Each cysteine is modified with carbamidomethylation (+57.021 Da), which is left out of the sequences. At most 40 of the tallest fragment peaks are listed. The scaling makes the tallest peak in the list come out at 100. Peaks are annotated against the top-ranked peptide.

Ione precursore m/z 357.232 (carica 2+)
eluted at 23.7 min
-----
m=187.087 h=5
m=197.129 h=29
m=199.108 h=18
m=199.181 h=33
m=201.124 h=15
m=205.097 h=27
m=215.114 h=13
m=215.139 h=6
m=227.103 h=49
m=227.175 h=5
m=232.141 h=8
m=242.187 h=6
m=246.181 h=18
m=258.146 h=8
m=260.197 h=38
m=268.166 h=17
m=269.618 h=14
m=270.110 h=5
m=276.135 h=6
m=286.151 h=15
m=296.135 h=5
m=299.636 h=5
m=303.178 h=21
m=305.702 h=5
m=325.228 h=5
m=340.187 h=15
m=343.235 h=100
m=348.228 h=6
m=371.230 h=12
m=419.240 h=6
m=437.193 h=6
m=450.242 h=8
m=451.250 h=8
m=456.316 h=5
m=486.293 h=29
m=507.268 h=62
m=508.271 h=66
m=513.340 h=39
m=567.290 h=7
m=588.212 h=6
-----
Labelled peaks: 201.124 (b2) | 246.181 (y2) | 258.146 (b3) | 268.166 (internal GLP) | 343.235 (y3) | 348.228 (p-18(2+)) | 371.230 (b4) | 456.316 (y4) | 513.340 (y5)
Candidate: SLGLPVK
Confidence: 0.98
Formula: C33H60N8O9
Theoretical neutral mass: 712.4483 Da
Cleavages seen: 4 of 6
Order not fixed by the main ion series: S1-L2, V6-K7

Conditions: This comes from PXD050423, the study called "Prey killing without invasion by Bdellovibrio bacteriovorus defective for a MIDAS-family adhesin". Proteomics of empty E. coli prey bdelloplasts left after predation by a Bdellovibrio bacteriovorus mutant lacking the MIDAS adhesin gene bd0875. The aim was to show that predator proteins secreted during failed invasion remain in the dead prey. A single enriched sample was analysed. Conditions of this sample: organism: Escherichia coli prey with Bdellovibrio bacteriovorus predator; strain: B. bacteriovorus HD100 Δbd0875 on E. coli S17-1; material: empty bdelloplasts enriched by Percoll gradient; genotype: predator deletion of bd0875 (MIDAS adhesin). enzyme=trypsin. Spectra from Q Exactive, fragmentation method HCD.